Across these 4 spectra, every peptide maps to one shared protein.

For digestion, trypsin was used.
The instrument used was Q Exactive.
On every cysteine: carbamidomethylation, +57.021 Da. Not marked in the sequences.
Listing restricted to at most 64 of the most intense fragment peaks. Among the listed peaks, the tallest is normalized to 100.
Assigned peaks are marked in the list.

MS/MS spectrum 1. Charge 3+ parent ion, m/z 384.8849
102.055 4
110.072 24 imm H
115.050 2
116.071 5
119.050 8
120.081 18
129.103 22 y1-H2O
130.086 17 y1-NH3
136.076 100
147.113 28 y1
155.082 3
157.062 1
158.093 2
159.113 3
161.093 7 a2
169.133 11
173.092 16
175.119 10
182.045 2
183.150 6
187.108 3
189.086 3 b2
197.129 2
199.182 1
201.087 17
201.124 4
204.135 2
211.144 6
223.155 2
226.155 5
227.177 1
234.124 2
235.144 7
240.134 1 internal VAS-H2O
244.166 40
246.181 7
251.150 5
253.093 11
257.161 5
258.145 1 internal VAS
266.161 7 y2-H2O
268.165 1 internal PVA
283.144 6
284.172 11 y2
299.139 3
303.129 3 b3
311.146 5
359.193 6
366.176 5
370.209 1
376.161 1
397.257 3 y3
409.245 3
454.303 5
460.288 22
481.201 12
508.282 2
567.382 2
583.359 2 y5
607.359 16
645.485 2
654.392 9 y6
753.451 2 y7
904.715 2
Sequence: TSNPVASVLHK (firm, 99%)

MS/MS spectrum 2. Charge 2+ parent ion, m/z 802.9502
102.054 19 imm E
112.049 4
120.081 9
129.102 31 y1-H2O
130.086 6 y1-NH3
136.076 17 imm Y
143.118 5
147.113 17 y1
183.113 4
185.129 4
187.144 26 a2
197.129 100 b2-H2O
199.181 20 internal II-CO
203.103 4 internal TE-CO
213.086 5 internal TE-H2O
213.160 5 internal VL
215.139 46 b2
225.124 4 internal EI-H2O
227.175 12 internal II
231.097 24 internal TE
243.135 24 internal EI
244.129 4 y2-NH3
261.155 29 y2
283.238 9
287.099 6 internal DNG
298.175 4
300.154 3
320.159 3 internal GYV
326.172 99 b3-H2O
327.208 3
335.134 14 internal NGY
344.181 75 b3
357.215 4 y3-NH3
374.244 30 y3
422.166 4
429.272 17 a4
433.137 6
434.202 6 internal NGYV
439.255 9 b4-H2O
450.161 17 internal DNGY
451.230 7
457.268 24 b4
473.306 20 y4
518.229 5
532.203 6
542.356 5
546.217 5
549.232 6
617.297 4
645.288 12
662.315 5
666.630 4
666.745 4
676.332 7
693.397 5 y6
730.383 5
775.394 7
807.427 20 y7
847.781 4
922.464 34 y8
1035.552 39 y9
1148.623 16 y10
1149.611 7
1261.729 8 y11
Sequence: LTEIILDNGYVLNK (firm, 99%)

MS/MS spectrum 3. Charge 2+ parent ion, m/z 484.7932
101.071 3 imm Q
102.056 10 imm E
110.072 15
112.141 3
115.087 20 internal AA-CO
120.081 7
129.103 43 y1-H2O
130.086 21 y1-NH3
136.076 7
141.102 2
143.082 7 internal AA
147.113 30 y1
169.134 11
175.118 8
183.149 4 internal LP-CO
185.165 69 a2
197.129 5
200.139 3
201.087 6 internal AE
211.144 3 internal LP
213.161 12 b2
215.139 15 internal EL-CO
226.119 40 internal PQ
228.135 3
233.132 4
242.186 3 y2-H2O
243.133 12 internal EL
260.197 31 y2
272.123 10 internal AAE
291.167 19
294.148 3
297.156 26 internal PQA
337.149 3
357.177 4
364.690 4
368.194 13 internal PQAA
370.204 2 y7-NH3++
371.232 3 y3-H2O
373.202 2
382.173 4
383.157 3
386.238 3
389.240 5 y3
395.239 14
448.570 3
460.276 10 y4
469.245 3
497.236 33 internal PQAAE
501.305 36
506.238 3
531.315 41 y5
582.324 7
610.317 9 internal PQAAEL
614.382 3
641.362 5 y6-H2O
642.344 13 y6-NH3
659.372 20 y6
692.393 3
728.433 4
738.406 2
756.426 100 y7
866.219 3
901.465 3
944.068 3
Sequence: VLPQAAELK (firm, 99%)

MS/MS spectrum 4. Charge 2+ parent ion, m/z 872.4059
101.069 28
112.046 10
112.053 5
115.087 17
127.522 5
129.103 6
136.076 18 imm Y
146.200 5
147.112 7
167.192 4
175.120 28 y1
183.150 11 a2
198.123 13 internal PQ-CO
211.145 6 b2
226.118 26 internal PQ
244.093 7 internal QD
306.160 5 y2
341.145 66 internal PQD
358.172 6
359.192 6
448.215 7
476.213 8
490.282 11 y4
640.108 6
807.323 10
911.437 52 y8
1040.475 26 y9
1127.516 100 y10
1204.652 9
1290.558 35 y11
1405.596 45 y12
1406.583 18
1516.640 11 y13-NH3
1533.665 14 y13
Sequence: LPQDYSEGSYNAIMR (firm, 99%)

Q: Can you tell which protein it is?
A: 76K protein (TPE_0631, S5ZKQ0, Treponema pedis).

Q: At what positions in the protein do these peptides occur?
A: LTEIILDNGYVLNK (397-410), LPQDYSEGSYNAIMR (434-448), VLPQAAELK (457-465), TSNPVASVLHK (507-517).

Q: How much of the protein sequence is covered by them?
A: Out of 728 residues, 49; that is 7%.